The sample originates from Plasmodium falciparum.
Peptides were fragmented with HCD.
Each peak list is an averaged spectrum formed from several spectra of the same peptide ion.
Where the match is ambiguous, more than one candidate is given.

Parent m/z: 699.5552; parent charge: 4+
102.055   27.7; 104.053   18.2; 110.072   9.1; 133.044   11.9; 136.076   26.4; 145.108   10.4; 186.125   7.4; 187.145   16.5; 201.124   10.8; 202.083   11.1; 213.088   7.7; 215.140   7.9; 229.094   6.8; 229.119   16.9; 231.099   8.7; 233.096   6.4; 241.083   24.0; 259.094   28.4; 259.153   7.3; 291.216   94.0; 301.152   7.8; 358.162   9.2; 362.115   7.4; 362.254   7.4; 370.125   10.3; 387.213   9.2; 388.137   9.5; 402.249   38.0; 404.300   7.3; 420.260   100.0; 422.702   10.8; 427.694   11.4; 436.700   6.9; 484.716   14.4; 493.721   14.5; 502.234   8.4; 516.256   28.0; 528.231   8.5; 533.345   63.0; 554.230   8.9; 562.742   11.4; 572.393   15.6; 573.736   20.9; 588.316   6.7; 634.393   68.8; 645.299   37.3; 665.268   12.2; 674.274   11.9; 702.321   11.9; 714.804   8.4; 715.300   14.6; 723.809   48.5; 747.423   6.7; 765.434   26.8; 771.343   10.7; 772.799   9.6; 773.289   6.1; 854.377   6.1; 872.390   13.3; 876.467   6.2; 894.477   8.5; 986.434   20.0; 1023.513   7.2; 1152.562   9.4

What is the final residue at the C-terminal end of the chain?
K, lysine.

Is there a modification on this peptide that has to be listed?
Yes. Modification(s): an iTRAQ 4-plex tag on the N-terminus, phosphorylation on S6, carbamidomethylation on C9 and an iTRAQ 4-plex tag on K21.

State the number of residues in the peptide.
The peptide is 21 residues long.

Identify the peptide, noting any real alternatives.
(+144.10)-NQEEGS(+79.97)TNC(+57.02)SNVVEEEMTLEK(+144.10) (confidence 85%) or (+144.10)-NQEEGST(+79.97)NC(+57.02)SNVVEEEMTLEK(+144.10) (confidence 15%)

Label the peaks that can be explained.
291.216  y1
420.260  y2
533.345  y3
634.393  y4
765.434  y5
894.477  y6
1023.513  y7
1152.562  y8
259.153  b1
387.213  b2
516.256  b3
645.299  b4
702.321  b5
402.249  y2-H2O
747.423  y5-H2O
876.467  y6-H2O
771.343  b6-H3PO4
872.390  b7-H3PO4
986.434  b8-H3PO4
187.145  int TL-CO
201.124  int VE-CO
202.083  int SN
215.140  int TL
229.119  int VE
231.099  int EE-CO
233.096  int MT
241.083  int EE-H2O
259.094  int EE
301.152  int SNV
358.162  int VEE
362.115  int NC(+57.02)S
370.125  int EEE-H2O
388.137  int EEE
102.055  Imm-E
104.053  Imm-M
133.044  Imm-C(cam)
145.108  cleaved tag

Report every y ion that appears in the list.
y1, y2, y3, y4, y5, y6, y7 and y8.

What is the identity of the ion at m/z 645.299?
Assignment for m/z 645.299: b4, i.e. the first 4 residues (NQEE), charge 1+.

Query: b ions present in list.
b1, b2, b3, b4 and b5.